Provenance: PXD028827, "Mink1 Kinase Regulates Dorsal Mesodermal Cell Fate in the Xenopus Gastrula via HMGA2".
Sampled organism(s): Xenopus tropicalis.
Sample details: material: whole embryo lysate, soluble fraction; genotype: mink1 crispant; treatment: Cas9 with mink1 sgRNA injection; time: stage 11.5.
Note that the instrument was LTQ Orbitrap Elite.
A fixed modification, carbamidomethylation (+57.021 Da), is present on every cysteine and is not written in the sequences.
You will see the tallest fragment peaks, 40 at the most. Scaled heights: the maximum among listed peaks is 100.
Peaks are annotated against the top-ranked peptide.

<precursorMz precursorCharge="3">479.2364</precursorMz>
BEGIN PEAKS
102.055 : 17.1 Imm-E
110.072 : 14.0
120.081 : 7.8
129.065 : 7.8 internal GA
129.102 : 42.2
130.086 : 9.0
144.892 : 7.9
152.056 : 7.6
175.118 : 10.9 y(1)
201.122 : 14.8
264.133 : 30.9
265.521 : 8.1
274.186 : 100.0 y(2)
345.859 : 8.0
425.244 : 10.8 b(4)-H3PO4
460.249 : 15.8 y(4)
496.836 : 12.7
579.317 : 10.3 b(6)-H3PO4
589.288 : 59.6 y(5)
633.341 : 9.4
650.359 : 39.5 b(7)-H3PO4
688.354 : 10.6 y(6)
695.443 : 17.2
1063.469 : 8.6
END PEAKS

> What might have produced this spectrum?
KNLS[Phospho]PGAVEADVR
Probability correct: 99%
Lower-ranked matches: nothing close

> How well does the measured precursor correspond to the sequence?
Calculated m/z: 479.2362; error: +0.4 ppm.

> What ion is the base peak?
m/z 274.186 represents y(2), namely the last 2 residues (VR), charge 1+.